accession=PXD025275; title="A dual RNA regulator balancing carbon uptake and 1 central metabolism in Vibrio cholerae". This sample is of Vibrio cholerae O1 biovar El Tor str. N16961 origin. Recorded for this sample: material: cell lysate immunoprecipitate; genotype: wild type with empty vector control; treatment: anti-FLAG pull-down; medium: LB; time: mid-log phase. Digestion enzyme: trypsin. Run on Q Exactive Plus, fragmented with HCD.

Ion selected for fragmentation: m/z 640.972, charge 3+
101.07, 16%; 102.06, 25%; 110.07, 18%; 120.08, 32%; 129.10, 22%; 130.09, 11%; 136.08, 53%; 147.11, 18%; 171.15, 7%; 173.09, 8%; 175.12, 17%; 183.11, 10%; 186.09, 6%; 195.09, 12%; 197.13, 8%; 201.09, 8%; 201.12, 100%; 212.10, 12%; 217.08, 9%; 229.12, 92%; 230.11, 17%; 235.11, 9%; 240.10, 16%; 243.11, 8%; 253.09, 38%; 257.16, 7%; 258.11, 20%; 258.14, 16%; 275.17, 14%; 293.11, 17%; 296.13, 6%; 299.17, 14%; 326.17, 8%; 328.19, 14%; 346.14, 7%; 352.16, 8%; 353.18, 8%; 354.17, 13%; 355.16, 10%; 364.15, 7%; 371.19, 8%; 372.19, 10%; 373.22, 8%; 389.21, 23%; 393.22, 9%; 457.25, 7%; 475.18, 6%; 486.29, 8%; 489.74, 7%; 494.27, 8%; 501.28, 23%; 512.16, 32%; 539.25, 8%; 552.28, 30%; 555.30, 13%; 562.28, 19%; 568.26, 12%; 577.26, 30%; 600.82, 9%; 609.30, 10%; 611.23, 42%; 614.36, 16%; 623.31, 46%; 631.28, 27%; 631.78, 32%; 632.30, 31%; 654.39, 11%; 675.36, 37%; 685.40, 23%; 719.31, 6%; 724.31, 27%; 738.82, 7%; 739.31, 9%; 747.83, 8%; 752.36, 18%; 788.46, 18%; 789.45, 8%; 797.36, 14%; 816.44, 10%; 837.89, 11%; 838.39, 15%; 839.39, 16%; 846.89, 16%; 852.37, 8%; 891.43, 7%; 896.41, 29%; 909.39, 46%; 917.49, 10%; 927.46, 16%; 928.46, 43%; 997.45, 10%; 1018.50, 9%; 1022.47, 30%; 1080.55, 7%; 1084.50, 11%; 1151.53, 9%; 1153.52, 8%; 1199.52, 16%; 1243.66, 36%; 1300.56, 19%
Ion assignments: a2 201.12 | b2 229.12 | imm. Y 136.08 | y5 623.31 | y4 552.28 | y8 896.41 | imm. E 102.06 | y3 389.21 | y1-H2O 129.10 | y12 1300.56 | imm. H 110.07 | y1 147.11 | y6 752.36 | y7 839.39 | y2-NH3 258.14 | y11 1199.52 | y16^2 846.89 | imm. Q 101.07 | y16-H2O^2 isotope 838.39 | b3 328.19 | y2 275.17 | y15^2 797.36 | y1-NH3 130.09 | y16-H2O^2 837.89 | y10 1084.50 | y9 997.45 | y3-NH3 372.19 | int(VVGH) 393.22 | b12-H2O 1151.53 | y14-NH3^2 739.31 | y14^2 747.83 | y2-H2O 257.16 | y14-H2O^2 738.82 | int(EAY-H2O) 346.14 | int(EAY) 364.15 | y13^2 719.31 | int(GHT) 296.13
Candidate peptides:
#1 VEVVGHTDSTGSEAYNQK 0.99
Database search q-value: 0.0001 | Protein match: Outer membrane protein OmpA (VC_2213, H9L4R9) | Order not fixed by the main ion series: V1-E2